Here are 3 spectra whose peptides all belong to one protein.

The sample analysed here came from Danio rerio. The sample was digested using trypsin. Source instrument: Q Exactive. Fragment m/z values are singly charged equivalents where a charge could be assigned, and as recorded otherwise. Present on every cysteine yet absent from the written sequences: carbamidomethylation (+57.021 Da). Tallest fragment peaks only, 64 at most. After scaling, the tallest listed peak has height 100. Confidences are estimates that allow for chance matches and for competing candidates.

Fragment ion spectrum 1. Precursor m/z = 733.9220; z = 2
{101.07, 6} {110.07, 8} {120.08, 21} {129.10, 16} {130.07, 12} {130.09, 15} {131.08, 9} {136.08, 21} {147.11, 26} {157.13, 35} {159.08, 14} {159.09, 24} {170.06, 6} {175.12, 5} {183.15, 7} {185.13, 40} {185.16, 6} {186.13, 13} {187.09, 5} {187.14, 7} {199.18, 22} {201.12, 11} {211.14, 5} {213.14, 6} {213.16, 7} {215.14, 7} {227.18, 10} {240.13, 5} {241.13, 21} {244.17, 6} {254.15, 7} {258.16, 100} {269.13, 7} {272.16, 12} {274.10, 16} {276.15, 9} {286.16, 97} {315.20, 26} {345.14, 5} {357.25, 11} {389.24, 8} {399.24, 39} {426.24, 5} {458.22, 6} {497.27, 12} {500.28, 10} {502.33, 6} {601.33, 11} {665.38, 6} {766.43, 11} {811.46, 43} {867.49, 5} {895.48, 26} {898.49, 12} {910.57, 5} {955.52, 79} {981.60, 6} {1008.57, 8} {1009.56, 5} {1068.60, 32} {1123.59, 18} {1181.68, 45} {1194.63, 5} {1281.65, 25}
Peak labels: 101.07 [imm(Q)], 129.10 [y1-18], 130.09 [y1-17], 131.08 [int. TG-28], 147.11 [y1], 159.08 [int. TG], 159.09 [imm(W)], 183.15 [int. PL-28], 185.16 [int. VL-28], 187.14 [int. LT-28], 199.18 [int. LI-28], 201.12 [y2-17], 211.14 [int. PL], 213.16 [int. VL], 215.14 [int. LT], 227.18 [int. LI], 254.15 [int. LTG-18], 258.16 [a2], 272.16 [int. LTG], 286.16 [b2], 315.20 [y3], 399.24 [b3], 426.24 [y4-17], 497.27 [int. PLTGQ], 500.28 [y5], 601.33 [y6], 811.46 [y8], 898.49 [y9], 955.52 [y10], 1068.60 [y11], 1181.68 [y12]
Top hit: WVLIGSPLTGQPAK
Estimated confidence: secure
Next best: none close

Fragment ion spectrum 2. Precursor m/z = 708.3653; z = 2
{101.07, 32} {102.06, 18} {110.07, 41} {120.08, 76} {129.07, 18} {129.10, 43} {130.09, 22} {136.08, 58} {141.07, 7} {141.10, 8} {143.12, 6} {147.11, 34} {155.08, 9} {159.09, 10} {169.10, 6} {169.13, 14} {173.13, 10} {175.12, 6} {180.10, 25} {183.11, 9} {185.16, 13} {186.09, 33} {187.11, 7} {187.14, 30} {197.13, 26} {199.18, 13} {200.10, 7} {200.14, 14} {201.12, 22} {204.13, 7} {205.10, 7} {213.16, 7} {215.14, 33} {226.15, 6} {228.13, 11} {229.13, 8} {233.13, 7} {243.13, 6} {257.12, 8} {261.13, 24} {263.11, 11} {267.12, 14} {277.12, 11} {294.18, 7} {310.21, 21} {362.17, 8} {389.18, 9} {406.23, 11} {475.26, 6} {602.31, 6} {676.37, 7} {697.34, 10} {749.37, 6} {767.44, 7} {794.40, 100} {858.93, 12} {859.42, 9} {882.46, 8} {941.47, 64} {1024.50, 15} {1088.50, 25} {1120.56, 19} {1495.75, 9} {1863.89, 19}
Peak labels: 101.07 [imm(Q)], 120.08 [imm(F)], 129.10 [y1-18], 130.09 [y1-17], 136.08 [imm(Y)], 147.11 [y1], 187.14 [a2], 197.13 [b2-18], 200.14 [y2-18], 201.12 [y2-17], 215.14 [b2], 261.13 [int. IM[Oxidation]], 310.21 [b3-18], 362.17 [int. TIM[Oxidation]], 389.18 [int. PYQ], 406.23 [y4], 475.26 [b4], 697.34 [y6], 794.40 [y7], 882.46 [b7], 941.47 [y8], 1024.50 [y9-64], 1088.50 [y9]
Top hit: LTIM[Oxidation]FPYQTSAK
Estimated confidence: secure
Next best: none close

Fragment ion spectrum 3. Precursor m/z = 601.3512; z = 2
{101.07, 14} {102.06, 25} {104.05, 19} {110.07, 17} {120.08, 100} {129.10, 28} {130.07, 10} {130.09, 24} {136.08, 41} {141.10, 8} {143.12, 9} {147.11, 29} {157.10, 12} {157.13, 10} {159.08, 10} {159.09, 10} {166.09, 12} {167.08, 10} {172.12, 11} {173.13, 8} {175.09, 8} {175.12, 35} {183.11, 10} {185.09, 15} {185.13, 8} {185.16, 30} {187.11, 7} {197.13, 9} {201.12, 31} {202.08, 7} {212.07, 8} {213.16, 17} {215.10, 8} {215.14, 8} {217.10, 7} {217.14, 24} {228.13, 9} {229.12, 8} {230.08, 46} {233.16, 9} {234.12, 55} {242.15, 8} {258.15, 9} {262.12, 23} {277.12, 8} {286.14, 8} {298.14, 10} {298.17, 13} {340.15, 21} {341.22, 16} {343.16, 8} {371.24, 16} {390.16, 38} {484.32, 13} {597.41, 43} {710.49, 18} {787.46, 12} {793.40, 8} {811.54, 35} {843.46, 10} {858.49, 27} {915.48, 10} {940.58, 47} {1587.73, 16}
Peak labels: 102.06 [imm(E)], 120.08 [imm(F)], 175.12 [y1], 234.12 [a2], 262.12 [b2], 371.24 [y3], 484.32 [y4], 597.41 [y5], 710.49 [y6], 811.54 [y7], 940.58 [y8]
Top hit: NFETIIIPVR
Estimated confidence: secure
Next best: none close

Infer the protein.
Integrin alpha-1 isoform X1 (itga1, A0A8M9QKV2).

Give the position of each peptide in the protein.
WVLIGSPLTGQPAK (55-68), NFETIIIPVR (930-939), LTIMFPYQTSAK (998-1009).

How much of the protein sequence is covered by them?
They account for 36 of the protein's 1183 residues (3%).